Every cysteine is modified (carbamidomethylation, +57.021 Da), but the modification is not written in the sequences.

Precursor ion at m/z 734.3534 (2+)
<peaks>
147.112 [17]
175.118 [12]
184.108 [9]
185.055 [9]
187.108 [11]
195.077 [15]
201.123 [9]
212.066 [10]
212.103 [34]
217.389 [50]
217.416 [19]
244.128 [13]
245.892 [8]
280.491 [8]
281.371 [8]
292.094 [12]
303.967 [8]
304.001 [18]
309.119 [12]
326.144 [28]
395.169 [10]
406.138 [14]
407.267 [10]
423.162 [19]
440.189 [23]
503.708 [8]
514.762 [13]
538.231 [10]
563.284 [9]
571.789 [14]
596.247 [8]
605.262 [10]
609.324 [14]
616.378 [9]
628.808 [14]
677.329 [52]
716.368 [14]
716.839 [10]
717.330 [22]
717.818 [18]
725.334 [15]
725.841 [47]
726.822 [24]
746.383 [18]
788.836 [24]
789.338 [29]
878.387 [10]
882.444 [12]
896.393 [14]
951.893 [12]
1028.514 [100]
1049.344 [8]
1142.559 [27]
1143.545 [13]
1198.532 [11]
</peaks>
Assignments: y(1) +K 147.11; y(3) +FL 407.27; y(5) +SD 609.32; y(6) +H 746.38; y(9) +PNA 1028.51; y(9)^2 514.76; y(10) +N 1142.56; y(10)^2 571.79; y(11)^2 +N 628.81; y(12)^2 +P 677.33; b(2) +NP 212.10; b(3) +N 326.14; b(4) +N 440.19; b(2)-17 195.08; b(3)-17 309.12; b(4)-17 423.16; b(11)-17^2 596.25; a(2) 184.11; precursor-17^2 725.84
Potential peptides:
- NPNNPNAHSDFLK: very high, 99%
Precursor error: +1.4 ppm
Intensity explained: 49%
Bonds covered: 8 of 12
Measured neutral mass: 1466.692 Da

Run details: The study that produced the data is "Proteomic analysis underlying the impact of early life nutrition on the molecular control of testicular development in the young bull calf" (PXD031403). Sample species: Bos taurus. Recorded for this sample: material: testes parenchyma. Proteins were subjected to digestion with trypsin. For these measurements the instrument was Q Exactive and fragmentation was done by HCD.